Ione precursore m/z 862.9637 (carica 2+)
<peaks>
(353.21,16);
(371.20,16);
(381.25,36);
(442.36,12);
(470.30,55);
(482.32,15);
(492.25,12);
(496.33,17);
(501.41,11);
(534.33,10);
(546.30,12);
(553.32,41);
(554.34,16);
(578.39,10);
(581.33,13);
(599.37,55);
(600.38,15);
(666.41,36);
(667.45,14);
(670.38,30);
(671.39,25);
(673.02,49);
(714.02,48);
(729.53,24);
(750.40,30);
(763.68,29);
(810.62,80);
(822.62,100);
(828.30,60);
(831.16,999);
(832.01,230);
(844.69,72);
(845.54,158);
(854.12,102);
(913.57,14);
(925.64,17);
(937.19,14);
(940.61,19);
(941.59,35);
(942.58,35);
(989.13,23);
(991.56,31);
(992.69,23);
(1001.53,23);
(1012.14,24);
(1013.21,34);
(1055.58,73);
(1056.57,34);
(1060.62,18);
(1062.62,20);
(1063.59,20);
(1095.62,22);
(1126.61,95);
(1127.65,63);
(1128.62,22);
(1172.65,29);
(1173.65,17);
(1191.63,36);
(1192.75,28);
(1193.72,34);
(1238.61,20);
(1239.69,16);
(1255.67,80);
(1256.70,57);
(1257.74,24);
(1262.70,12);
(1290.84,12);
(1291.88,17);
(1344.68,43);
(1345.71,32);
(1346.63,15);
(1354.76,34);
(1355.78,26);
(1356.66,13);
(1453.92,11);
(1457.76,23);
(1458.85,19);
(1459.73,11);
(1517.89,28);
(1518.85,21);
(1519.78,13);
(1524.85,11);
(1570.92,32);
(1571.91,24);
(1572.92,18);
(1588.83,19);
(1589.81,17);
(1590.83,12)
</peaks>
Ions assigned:
- y3, 381.25
- b4, 470.30
- y4, 496.33
- y5, 553.32
- y5 M+1, 554.34
- b5, 599.37
- b5 M+1, 600.38
- y6, 666.41
- y6 M+1, 667.45
- b6, 670.38
- precursor-H2O(2+), 854.12
- y8, 941.59
- y9, 1055.58
- y9 M+1, 1056.57
- y10, 1126.61
- y10 M+1, 1127.65
- b10, 1172.65
- b10 M+1, 1173.65
- y11-NH3, 1238.61
- y11-NH3 M+1, 1239.69
- y11, 1255.67
- y11 M+1, 1256.70
- b12, 1344.68
- b12 M+1, 1345.71
- y12, 1354.76
- y12 M+1, 1355.78
- b13, 1457.76
- b13 M+1, 1458.85
- y13, 1517.89
- y13 M+1, 1518.85
Sequences that fit:
* K(+8.01)AYVEANQM(+15.99)LGDLIK(+8.01)	99%
Modified residues: a heavy SILAC label on K1, oxidation on M9 and a heavy SILAC label on K15; Theoretical neutral mass: 1723.9150 Da; Mass error: -1.2 ppm; Matched intensity: 30%; Bond coverage: 11 of 14; Order taken from the database: K1-A2, Q8-M9, I14-K15

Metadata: The biological material was derived from Homo sapiens. SILAC-labelled 293T cells transfected with tagged constructs; streptavidin affinity purification; pooled samples on SDS-PAGE, in-gel trypsin digestion; nanoLC C18 reversed phase, Orbitrap Velos Pro, data-dependent Top20 CID. Conditions of this sample: strain: 293T; material: cell lysate; extract: streptavidin affinity purification. Digestion of the proteins employed trypsin. Which instrument? LTQ Orbitrap Velos. Expect fragment mass errors of up to 0.5 m/z.